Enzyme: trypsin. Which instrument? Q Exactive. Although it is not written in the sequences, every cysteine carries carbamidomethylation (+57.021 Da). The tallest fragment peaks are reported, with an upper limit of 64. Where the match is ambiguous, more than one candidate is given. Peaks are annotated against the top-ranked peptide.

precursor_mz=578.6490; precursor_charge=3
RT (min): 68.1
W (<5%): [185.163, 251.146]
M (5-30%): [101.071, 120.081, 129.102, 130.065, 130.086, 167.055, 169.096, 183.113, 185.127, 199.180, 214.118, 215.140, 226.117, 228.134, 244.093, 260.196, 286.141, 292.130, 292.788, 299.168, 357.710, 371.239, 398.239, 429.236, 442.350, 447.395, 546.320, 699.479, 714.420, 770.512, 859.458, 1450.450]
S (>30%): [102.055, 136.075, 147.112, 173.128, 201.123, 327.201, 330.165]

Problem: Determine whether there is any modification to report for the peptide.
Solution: No reportable modification.

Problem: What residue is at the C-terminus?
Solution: K, that is, lysine.

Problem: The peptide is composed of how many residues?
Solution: It has 15 residues.

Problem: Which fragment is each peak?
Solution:
| m/z | ion |
|---|---|
| 147.112 | y1 +K |
| 260.196 | y2 +I |
| 699.479 | y6 |
| 770.512 | y7 +A |
| 201.123 | b2 +SL |
| 330.165 | b3 +E |
| 429.236 | b4 +V |
| 129.102 | y1-H2O |
| 130.086 | y1-NH3 |
| 183.113 | b2-H2O |
| 173.128 | a2 |
| 185.127 | internal AL |
| 214.118 | internal NV |
| 228.134 | internal LN |
| 244.093 | internal QD |
| 292.130 | internal YQ |
| 327.201 | internal LNV |
| 398.239 | internal ALNV |
| 101.071 | Q immonium |
| 102.055 | E immonium |
| 136.075 | Y immonium |

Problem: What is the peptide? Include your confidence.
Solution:
- SLEVYQDEALNVIIK [0.99]